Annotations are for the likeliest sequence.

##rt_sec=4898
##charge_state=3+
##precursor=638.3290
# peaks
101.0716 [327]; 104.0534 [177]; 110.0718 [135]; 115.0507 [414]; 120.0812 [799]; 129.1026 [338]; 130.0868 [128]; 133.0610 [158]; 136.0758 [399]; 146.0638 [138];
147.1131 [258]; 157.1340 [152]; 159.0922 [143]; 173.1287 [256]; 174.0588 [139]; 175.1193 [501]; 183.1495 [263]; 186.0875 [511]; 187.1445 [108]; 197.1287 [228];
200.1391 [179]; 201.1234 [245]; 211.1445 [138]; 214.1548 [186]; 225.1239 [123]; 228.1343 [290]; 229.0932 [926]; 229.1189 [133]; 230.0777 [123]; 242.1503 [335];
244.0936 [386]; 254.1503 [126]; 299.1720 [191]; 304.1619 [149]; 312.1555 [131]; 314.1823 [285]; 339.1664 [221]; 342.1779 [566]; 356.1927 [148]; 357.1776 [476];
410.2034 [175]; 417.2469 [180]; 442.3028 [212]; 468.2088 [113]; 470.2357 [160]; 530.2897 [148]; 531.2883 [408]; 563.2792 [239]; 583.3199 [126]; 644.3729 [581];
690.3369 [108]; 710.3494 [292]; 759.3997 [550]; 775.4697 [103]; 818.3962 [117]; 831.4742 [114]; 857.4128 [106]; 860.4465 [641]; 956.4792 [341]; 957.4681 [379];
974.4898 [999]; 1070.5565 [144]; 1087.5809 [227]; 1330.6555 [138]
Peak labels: 974.49 [y8], 229.09 [b2], 860.45 [y7], 644.37 [y5], 342.18 [b3], 759.40 [y6], 175.12 [y1], 357.18 [int QID], 115.05 [b1], 531.29 [y4], 244.09 [int DQ], 957.47 [y8-NH3], 956.48 [y8-H2O], 242.15 [int LQ], 101.07 [imm(Q)], 228.13 [int NL], 314.18 [a3], 201.12 [int ID-CO], 1087.58 [y9], 214.15 [int LQ-CO], 417.25 [y3], 200.14 [int NL-CO], 470.24 [b4], 304.16 [y2], 356.19 [int NLQ], 1070.56 [y9-NH3], 1330.66 [y11], 229.12 [int ID], 583.32 [b5]
Proposed peptides:
- [Carbamyl]-ANLQIDQINTDLNLER [99%]
Formula: C79H133N25O30; Cleavages seen: 14 of 15; Protein: Myosin-9 (MYH9, P35579); Measured neutral mass: 1911.965 Da; Stretches of unproven order: D6-Q7

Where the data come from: The sample was obtained from Homo sapiens. The sample: material: kidney tissue; method: LC-MS/MS, Q Exactive HF. Proteolytic enzyme: trypsin. Fragmented using HCD.